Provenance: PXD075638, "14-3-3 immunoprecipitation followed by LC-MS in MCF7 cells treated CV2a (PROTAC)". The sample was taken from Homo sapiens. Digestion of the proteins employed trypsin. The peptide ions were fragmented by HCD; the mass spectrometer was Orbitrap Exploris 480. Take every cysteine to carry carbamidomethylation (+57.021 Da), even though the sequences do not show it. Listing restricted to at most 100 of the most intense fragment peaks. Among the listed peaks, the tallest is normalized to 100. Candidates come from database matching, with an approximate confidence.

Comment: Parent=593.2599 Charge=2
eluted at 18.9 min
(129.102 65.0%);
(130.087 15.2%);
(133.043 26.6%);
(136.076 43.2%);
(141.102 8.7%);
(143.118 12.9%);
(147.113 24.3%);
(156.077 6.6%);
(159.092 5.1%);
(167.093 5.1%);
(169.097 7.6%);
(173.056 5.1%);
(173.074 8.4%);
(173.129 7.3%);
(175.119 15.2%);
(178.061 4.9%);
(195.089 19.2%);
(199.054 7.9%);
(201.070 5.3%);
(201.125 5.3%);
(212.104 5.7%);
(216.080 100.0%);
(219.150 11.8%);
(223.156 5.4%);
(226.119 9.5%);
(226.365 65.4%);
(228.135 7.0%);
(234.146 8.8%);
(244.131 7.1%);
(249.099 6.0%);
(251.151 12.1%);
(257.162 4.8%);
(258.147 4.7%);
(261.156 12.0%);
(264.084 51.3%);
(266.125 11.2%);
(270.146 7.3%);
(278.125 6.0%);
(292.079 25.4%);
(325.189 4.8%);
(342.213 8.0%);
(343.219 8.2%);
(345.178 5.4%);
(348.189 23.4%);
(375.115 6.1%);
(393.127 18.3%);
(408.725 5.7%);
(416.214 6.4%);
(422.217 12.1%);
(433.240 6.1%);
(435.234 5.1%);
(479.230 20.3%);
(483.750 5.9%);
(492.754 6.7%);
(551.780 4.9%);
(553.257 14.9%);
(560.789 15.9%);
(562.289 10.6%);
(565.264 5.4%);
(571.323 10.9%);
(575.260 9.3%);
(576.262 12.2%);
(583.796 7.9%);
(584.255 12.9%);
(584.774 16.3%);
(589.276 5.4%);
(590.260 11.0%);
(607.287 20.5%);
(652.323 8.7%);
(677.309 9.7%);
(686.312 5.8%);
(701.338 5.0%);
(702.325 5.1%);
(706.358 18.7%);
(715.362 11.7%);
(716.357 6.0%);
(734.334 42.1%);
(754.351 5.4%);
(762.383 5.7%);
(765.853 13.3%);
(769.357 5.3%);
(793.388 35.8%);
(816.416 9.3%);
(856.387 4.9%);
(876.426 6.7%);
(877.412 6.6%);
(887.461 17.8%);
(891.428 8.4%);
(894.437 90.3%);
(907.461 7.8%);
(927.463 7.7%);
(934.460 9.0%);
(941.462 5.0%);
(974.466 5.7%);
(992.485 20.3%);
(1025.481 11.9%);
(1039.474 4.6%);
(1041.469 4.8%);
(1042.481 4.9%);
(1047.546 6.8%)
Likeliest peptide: CMTSVQMSNK
Match probability: 99%
PTMs: only the fixed ones; Calculated monoisotopic mass: 1184.4988 Da; Precursor error: +5.4 ppm; Bond coverage: 9 of 9; Peptide ends: one end was not made by the enzyme; Residues whose order the peaks leave open: none
What each peak is: 894.437 -> y8+; 129.102 -> y1-H2O+; 264.084 -> a2+; 793.388 -> y7+; 133.043 -> a1+; 292.079 -> b2+; 147.113 -> y1+; 348.189 -> y3+; 607.287 -> y5+; 479.230 -> y4+; 706.358 -> y6+; 393.127 -> b3+; 130.087 -> y1-NH3+; 584.255 -> p-H2O++; 261.156 -> y2+; 1025.481 -> y9+; 590.260 -> y5-NH3+; 244.131 -> y2-NH3+; 876.426 -> y8-H2O+; 877.412 -> y8-NH3+; 416.214 -> int(TSVQ); 375.115 -> b3-H2O+; 589.276 -> y5-H2O+